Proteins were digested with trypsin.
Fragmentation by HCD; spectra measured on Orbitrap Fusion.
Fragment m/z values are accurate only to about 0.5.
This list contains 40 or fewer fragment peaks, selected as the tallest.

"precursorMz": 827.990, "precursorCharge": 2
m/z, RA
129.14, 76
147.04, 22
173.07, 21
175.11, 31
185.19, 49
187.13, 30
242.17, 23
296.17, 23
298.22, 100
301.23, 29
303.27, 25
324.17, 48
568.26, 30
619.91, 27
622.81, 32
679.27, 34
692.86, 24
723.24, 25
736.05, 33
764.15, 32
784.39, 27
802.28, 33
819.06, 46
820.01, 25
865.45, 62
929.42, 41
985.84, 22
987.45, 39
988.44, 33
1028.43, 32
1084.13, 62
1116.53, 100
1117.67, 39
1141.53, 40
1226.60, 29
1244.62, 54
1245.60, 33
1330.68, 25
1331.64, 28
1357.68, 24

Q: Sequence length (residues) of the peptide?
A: Peptide length = 14 residues.

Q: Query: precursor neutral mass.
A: The neutral mass is 1653.965 Da, from (m/z − 1.00728) × 2.

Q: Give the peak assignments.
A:
| m/z | ion |
|---|---|
| 147.04 | y1 +K |
| 303.27 | y2 +R |
| 987.45 | y8 |
| 1116.53 | y9 +E |
| 1244.62 | y10 +K |
| 622.81 | y10++ |
| 1357.68 | y11 +L |
| 679.27 | y11++ |
| 736.05 | y12++ +L |
| 185.19 | b2 +AL |
| 298.22 | b3 +L |
| 129.14 | y1-H2O |
| 1226.60 | y10-H2O |
| 819.06 | prec-H2O++ |
| 1117.67 | y9 iso1 |
| 1245.60 | y10 iso1 |

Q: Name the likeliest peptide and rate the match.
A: ALLLKEDEIVIDRK, high, 99%